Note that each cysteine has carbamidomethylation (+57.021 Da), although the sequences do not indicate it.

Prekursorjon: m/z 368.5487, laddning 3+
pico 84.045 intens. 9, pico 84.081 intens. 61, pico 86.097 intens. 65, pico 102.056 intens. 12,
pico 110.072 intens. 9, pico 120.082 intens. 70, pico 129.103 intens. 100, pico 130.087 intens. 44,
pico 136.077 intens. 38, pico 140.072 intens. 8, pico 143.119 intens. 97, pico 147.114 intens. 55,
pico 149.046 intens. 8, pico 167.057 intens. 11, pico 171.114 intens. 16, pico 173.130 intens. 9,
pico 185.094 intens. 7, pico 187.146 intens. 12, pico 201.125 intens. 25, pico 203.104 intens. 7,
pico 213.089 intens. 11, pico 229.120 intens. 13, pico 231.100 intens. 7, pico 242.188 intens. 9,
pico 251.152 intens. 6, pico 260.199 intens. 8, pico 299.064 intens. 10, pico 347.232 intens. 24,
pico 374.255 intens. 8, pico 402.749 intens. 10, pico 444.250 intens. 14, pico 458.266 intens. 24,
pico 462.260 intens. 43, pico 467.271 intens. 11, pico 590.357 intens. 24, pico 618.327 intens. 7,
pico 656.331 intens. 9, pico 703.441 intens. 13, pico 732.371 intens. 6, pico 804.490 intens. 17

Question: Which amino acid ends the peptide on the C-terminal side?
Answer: Lysine, symbol K.

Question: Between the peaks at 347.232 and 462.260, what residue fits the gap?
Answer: A difference of 115.028 is observed; it matches asparagine (N) with deamidation, residue mass 115.027.

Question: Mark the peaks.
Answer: y1 +K 147.114 | y2 +I 260.199 | y3 +S 347.232 | y4 +N(+0.98) 462.260 | y5 +K 590.357 | y6 +L 703.441 | y7 +T 804.490 | y7++ 402.749 | y8++ +E 467.271 | b2 +AV 171.114 | y1-H2O 129.103 | y1-NH3 130.087 | y2-H2O 242.188 | y4-H2O 444.250 | y8-H2O++ 458.266 | a2 143.119 | internal-SI-CO 173.130 | internal-SI 201.125 | internal-ET-CO 203.104 | internal-ET-H2O 213.089 | internal-VE 229.120 | internal-ET 231.100 | imm. E-H2O 84.045 | imm. K-NH3 84.081 | imm. L/I 86.097 | imm. E 102.056

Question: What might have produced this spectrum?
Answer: AVETLKN(+0.98)SIK (confidence 99%)

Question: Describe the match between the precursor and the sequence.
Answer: Calc. m/z 368.5484, error +0.8 ppm.

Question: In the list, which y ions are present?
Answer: y1, y2, y3, y4, y5, y6, y7 and y8.